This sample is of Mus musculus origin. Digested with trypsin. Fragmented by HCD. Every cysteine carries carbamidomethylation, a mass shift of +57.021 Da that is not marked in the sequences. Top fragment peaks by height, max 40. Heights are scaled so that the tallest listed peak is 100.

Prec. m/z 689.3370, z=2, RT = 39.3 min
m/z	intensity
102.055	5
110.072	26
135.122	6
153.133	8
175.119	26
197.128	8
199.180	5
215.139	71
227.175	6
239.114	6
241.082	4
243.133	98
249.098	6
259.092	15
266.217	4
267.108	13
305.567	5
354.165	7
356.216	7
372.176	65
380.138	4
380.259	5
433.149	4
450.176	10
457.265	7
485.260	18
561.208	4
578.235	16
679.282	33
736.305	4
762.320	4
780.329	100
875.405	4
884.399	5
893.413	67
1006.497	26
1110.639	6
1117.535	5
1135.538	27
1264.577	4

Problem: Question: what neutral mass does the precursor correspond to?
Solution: Evaluating 2 × (m/z − 1.00728) gives 1376.659 Da.

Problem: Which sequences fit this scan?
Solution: LEELLTTQCDR (99%)

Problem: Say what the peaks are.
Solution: 102.055 [imm. E]; 175.119 [y1]; 199.180 [int LL-CO]; 215.139 [a2]; 227.175 [int LL]; 241.082 [int EE-H2O]; 243.133 [b2]; 259.092 [int EE]; 354.165 [b3-H2O]; 356.216 [int ELL]; 372.176 [b3]; 433.149 [y3-NH3]; 450.176 [y3]; 457.265 [a4]; 485.260 [b4]; 561.208 [y4-NH3]; 578.235 [y4]; 679.282 [y5]; 762.320 [y6-H2O]; 780.329 [y6]; 875.405 [y7-H2O]; 893.413 [y7]; 1006.497 [y8]; 1117.535 [y9-H2O]; 1135.538 [y9]; 1264.577 [y10]

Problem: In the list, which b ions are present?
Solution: b2, b3 and b4.

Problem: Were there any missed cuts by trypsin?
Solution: The peptide contains none.